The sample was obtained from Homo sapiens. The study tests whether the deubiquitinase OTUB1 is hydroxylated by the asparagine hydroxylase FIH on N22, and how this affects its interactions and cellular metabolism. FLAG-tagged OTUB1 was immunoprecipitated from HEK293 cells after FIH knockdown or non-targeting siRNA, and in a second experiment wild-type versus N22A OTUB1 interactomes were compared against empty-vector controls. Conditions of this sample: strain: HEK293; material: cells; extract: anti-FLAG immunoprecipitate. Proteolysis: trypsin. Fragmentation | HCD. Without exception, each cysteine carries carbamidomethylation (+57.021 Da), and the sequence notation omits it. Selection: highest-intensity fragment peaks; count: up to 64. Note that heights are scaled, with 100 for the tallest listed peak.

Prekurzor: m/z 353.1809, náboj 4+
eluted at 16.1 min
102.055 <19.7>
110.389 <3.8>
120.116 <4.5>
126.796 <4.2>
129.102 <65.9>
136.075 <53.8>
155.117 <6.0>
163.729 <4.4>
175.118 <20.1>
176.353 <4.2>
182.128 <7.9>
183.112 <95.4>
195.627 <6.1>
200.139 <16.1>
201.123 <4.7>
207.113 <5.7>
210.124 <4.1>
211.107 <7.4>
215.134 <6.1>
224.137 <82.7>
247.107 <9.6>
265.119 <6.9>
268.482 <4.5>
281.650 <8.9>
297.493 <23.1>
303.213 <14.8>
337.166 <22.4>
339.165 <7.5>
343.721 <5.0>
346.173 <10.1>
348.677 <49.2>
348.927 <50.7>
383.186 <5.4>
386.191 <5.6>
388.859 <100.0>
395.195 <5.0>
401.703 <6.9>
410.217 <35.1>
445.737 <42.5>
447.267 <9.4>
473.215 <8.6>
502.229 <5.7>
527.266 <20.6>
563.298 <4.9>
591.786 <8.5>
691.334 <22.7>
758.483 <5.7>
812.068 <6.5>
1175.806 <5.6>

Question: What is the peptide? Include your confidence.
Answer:
- QVEYAKEDGSKR	firm

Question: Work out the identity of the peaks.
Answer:
102.06: imm E
136.08: imm Y
175.12: y1
195.63: y3^2
200.14: a2
210.12: b2-H2O
211.11: b2-NH3
215.13: y4-H2O^2
224.14: y4^2
281.65: y5^2
297.49: y8^3
303.21: y2
337.17: y6-H2O^2
339.17: b3-H2O
346.17: y6^2
348.68: precursor-H2O^4
348.93: precursor-NH3^4
401.70: y7-NH3^2
410.22: y7^2
445.74: y8^2
447.27: y4
473.22: b8-H2O^2
502.23: b4-H2O
527.27: y9^2
591.79: y10^2
691.33: y6

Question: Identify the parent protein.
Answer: Spindlin-1 (SPIN1, Q9Y657), residues 217 to 228.